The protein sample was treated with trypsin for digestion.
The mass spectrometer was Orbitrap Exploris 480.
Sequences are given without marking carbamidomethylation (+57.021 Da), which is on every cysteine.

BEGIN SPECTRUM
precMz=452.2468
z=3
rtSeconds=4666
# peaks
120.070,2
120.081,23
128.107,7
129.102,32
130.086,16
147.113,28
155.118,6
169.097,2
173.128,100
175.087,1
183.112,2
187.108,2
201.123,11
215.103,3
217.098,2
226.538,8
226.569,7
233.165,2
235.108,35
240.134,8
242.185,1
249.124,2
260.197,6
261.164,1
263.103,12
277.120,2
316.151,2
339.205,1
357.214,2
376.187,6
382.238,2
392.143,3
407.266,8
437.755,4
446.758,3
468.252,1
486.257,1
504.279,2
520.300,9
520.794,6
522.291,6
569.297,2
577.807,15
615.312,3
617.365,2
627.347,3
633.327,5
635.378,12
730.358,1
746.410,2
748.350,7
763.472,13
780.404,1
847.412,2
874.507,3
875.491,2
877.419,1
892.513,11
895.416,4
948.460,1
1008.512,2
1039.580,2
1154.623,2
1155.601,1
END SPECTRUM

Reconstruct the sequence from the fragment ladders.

Precursor m/z 452.2468 at 3+ works out to 1353.719 Da neutral mass.

y series, C-terminal end first, starting from the mass of water plus a proton (19.018):
y1 147.113: +128.095 = K
y2 260.197: +113.084 = L/I
y3 407.266: +147.069 = F
y4 522.291: +115.025 = D
y5 635.378: +113.087 = L/I
y6 763.472: +128.094 = K
y7 892.513: +129.041 = E
y8 1039.580: +147.067 = F
y9 1154.623: +115.043 = D
How far from the last y ion to MH+? 200.10 = a gap consistent with L/I + S, or T + V

Series: b; read from: N-terminus; start: a proton (1.007):
b2 201.123: +200.116 = a gap consistent with L/I + S, or T + V
b3 316.151: +115.028 = D
b 948.460: +632.309 = a gap of unknown composition
Final b -> MH+ less water: 388.26 = a gap of unknown composition

What the steps support is [200.116 Da]DFEKLDFLK; they leave the rest open. Read L as L or I.

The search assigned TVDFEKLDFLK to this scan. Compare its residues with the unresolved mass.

The gap of 200.116 is TV, calculated 200.116.
Total: 1353.718 Da calculated, 1353.719 Da from the precursor.

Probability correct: 99%
Peak identities: {"F immonium": 120.081, "y1-H2O": 129.102, "y1-NH3": 130.086, "y1": 147.113, "a2": 173.128, "b2-H2O": 183.112, "internal VD-CO": 187.108, "b2": 201.123, "internal VD": 215.103, "internal DF-CO": 235.108, "y2-H2O": 242.185, "internal FE-CO": 249.124, "y2": 260.197, "internal DF": 263.103, "internal FE": 277.120, "b3": 316.151, "internal KLD": 357.214, "internal LDF": 376.187, "y6++": 382.238, "internal DFE": 392.143, "y3": 407.266, "y7-H2O++": 437.755, "y7++": 446.758, "internal EKLD": 486.257, "y4-H2O": 504.279, "y8++": 520.300, "y4": 522.291, "y9-NH3++": 569.297, "y9++": 577.807, "y5-H2O": 617.365, "y10++": 627.347, "y5": 635.378, "y6": 763.472, "y7-H2O": 874.507, "y7-NH3": 875.491, "y7": 892.513, "b8": 948.460, "y8": 1039.580, "y9": 1154.623}